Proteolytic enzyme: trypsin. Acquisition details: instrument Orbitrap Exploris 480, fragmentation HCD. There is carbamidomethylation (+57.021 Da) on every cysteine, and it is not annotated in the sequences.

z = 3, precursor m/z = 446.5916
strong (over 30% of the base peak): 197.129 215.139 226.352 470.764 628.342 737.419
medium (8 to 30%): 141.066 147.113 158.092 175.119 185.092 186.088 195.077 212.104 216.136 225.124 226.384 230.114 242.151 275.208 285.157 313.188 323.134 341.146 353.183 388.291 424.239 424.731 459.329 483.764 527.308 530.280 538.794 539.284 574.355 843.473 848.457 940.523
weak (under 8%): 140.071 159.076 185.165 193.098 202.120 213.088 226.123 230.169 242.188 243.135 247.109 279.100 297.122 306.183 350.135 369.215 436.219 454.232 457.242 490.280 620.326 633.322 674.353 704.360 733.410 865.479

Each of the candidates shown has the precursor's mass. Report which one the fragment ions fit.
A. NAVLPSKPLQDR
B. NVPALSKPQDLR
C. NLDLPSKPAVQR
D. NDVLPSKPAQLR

A. Ion types: b and y; matched: 8 for A, 4 for B, 2 for C and 2 for D.

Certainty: 0.99
Identified fragments:
  158.092 a2
  175.119 y1
  186.088 b2
  285.157 b3
  470.764 y8 2+
  527.308 y9 2+
  628.342 y5
  843.473 y7
  940.523 y8
Probably mixed in: ELQTQYDALKK, 3+, precursor 446.24. Ions: y1 147.113, b2 243.135, y2 275.208, y3 388.291, y4 459.329, y5 574.355, y6 737.419, y7 865.479